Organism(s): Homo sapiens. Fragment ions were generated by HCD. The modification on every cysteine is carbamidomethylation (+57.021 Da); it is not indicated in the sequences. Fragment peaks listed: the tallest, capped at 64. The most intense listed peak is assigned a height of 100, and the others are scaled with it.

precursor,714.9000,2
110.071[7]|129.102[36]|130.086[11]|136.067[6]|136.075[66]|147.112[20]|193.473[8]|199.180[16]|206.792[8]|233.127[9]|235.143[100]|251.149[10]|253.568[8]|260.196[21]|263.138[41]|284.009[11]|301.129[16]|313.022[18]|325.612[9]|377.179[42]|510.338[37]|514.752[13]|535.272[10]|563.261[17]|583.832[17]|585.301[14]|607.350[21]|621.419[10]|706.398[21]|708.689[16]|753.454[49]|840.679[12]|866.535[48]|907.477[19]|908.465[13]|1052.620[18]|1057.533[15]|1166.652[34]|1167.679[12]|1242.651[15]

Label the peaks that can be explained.
235.143 a2, 136.075 immonium Y, 753.454 y6, 866.535 y7, 377.179 b3, 263.138 b2, 510.338 y4, 129.102 y1-H2O, 1166.652 y9, 607.350 y5-H2O, 260.196 y2, 706.398 precursor-NH3^2+, 147.112 y1, 1052.620 y8, 563.261 b4, 583.832 y9^2+, 301.129 int NW, 585.301 b9^2+, 130.086 y1-NH3, 251.149 int HL, 110.071 immonium H

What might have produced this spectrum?
YVNWIKDHLIK
P(correct): 0.99
Close rivals: none

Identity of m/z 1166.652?
The ion at m/z 1166.652 is y9, corresponding to the last 9 residues (NWIKDHLIK), charge 1+.

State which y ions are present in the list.
y1, y2, y4, y6, y7, y8 and y9.

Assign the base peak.
m/z: 235.143 | Ion: a2 | Description: the first 2 residues (YV), charge 1+, minus CO